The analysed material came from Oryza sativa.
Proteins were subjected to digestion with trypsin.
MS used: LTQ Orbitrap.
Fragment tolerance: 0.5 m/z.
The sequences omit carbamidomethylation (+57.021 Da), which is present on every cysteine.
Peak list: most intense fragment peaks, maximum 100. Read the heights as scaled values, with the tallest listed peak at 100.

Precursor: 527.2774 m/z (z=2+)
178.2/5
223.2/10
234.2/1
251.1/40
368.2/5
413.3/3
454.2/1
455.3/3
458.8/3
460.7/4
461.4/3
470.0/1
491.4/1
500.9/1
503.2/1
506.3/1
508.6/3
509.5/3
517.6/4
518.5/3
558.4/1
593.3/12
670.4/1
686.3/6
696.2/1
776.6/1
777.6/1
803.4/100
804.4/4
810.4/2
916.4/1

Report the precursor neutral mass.
Applying (m/z − 1.00728) × 2 yields 1052.540 Da.

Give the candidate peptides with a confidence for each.
1. HLPIPQPHD (confidence 0.99)

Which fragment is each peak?
y7 = 803.4, b2 = 251.1, y5 = 593.3, a2 = 223.2, b6 = 686.3, y3 = 368.2, y7 M+1 = 804.4, b4 = 461.4, y8^2+ = 458.8